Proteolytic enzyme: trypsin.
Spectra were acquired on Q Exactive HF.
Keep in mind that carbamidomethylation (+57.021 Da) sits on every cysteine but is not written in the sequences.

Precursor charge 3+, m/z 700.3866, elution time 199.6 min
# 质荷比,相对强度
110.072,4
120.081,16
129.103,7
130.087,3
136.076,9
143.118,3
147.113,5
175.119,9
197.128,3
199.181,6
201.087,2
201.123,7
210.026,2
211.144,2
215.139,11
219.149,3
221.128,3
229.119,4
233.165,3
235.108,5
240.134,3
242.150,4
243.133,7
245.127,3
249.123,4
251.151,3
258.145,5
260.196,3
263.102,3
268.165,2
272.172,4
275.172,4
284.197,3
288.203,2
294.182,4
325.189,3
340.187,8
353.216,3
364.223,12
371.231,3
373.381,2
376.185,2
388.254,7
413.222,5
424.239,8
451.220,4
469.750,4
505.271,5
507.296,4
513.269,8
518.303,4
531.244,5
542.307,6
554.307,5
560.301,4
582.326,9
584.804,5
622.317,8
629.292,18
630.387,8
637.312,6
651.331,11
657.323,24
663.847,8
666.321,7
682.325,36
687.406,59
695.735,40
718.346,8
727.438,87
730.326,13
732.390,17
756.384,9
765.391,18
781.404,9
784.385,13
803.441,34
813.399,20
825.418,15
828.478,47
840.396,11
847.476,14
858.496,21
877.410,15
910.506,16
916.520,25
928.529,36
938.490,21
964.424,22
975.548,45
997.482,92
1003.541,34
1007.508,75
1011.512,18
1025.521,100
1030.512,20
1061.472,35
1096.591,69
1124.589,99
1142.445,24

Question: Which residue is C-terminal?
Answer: Lysine, i.e. K.

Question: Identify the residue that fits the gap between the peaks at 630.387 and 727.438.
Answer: It works out to 97.051, which fits proline (P) (residue mass 97.053).

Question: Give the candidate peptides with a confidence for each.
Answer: LEEERPALSVFTPEILQK (confidence 99%)

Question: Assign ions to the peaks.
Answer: y1 147.113; y2 275.172; y3 388.254; y5 630.387; y6 727.438; y6++ 364.223; y7 828.478; y8 975.548; b2 243.133; b5 657.323; b7 825.418; b8 938.490; b8++ 469.750; b9 1025.521; b9++ 513.269; b10 1124.589; y1-H2O 129.103; y1-NH3 130.087; y2-NH3 258.145; y3-NH3 371.231; b9-H2O 1007.508; a2 215.139; internal PEI 340.187; imm. F 120.081

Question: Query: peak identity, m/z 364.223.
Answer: Peak at m/z 364.223, assigned y6++: the last 6 residues (PEILQK), charge 2+.